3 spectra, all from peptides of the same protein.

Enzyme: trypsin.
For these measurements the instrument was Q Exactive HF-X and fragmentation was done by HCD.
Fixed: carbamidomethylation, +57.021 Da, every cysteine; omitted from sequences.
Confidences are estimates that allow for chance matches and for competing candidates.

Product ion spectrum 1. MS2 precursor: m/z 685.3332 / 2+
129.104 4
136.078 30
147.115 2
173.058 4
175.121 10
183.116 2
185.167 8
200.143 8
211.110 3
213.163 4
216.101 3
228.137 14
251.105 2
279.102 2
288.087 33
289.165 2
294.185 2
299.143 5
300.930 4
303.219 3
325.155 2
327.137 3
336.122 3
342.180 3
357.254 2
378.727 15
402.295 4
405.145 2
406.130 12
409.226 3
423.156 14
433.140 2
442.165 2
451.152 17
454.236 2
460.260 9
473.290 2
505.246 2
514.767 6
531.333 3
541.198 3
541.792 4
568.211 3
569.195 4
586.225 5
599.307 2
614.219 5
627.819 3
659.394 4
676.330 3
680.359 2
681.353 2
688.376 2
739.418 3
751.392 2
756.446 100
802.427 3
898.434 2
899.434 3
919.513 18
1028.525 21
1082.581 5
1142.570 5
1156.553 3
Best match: DGDYYPQEVKR
Confidence: confident, 99%
Fragment matches: 175.121 (y_1) | 303.219 (y_2) | 531.333 (y_4) | 659.394 (y_5) | 756.446 (y_6) | 378.727 (y_6++) | 919.513 (y_7) | 460.260 (y_7++) | 1082.581 (y_8) | 541.792 (y_8++) | 599.307 (y_9++) | 627.819 (y_10++) | 173.058 (b_2) | 288.087 (b_3) | 451.152 (b_4) | 614.219 (b_5) | 739.418 (y_6-NH3) | 433.140 (b_4-H2O) | 423.156 (a_4) | 586.225 (a_5) | 676.330 (p-H2O++) | 251.105 (internal-DY-CO) | 279.102 (internal-DY) | 299.143 (internal-YY-CO) | 327.137 (internal-YY) | 336.122 (internal-GDY) | 442.165 (internal-DYY) | 454.236 (internal-PQEV) | 136.078 (imm(Y))

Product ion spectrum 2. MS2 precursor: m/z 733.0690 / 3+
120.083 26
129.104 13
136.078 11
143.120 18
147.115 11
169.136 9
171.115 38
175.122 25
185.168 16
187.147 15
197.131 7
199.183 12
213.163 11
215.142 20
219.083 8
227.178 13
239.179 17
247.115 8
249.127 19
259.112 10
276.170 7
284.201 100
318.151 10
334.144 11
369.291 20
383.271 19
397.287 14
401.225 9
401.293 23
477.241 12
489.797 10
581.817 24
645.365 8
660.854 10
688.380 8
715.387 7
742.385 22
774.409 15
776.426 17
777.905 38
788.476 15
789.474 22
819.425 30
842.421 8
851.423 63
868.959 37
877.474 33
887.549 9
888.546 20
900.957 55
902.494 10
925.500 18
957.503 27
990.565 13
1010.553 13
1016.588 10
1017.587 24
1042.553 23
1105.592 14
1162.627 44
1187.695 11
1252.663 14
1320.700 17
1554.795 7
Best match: IGLLVM(ox)AYGTPYKEEDILR
Confidence: confident, 99%
Fragment matches: 175.122 (y_1) | 401.293 (y_3) | 645.365 (y_5) | 774.409 (y_6) | 1162.627 (y_9) | 581.817 (y_9++) | 1320.700 (y_11) | 660.854 (y_11++) | 742.385 (y_12++) | 1554.795 (y_13) | 777.905 (y_13++) | 851.423 (y_14++) | 900.957 (y_15++) | 957.503 (y_16++) | 1042.553 (y_18++) | 171.115 (b_2) | 284.201 (b_3) | 397.287 (b_4) | 819.425 (y_14-CH4SO++) | 842.421 (y_14-H2O++) | 868.959 (y_15-CH4SO++) | 925.500 (y_16-CH4SO++) | 1010.553 (y_18-CH4SO++) | 143.120 (a_2) | 369.291 (a_4) | 185.168 (internal-LV-CO) | 199.183 (internal-LL-CO) | 213.163 (internal-LV) | 219.083 (internal-M(ox)A) | 227.178 (internal-LL) | 247.115 (internal-VM(ox)) | 318.151 (internal-VM(ox)A) | 383.271 (internal-GLLV) | 136.078 (imm(Y))
Apparently also in the isolation window: LTFDLTTDGSIGVK (2+), giving 147.115 (y_1) | 215.142 (b_2) | 477.241 (b_4) | 776.426 (y_8) | 877.474 (y_9) | 990.565 (y_10) | 1105.592 (y_11) | 1252.663 (y_12)

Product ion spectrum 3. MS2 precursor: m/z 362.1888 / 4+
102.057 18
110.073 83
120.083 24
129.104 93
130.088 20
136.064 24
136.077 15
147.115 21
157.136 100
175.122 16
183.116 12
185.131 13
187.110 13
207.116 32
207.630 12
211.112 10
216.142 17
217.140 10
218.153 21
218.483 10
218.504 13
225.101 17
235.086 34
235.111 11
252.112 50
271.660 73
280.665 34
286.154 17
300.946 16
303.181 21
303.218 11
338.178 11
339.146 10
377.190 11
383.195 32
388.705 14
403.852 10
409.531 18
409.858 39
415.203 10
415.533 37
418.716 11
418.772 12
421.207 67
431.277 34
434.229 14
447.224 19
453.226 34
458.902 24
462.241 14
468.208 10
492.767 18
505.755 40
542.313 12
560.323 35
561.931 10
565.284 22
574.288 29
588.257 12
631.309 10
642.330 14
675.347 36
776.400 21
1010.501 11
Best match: ALNHSFTDEQRK
Confidence: confident, 99%
Fragment matches: 147.115 (y_1) | 303.218 (y_2) | 431.277 (y_3) | 216.142 (y_3++) | 560.323 (y_4) | 280.665 (y_4++) | 675.347 (y_5) | 338.178 (y_5++) | 776.400 (y_6) | 388.705 (y_6++) | 462.241 (y_7++) | 1010.501 (y_8) | 505.755 (y_8++) | 574.288 (y_9++) | 383.195 (y_9+++) | 631.309 (y_10++) | 421.207 (y_10+++) | 458.902 (y_11+++) | 185.131 (b_2) | 129.104 (y_1-H2O) | 130.088 (y_1-NH3) | 207.630 (y_3-NH3++) | 542.313 (y_4-H2O) | 271.660 (y_4-H2O++) | 453.226 (y_7-H2O++) | 565.284 (y_9-H2O++) | 377.190 (b_7-H2O++) | 157.136 (a_2) | 207.116 (internal-SF-CO) | 225.101 (internal-HS) | 235.111 (internal-SF) | 252.112 (internal-NH) | 339.146 (internal-NHS) | 102.057 (imm(E)) | 110.073 (imm(H)) | 120.083 (imm(F))

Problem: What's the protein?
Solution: Coproporphyrin III ferrochelatase (hemH, A0A2X0R689, Brochothrix thermosphacta).

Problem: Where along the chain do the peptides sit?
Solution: IGLLVMAYGTPYKEEDILR (4-22), ALNHSFTDEQRK (162-173), DGDYYPQEVKR (191-201).

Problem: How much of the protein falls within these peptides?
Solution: Coverage 14% (42/310 residues).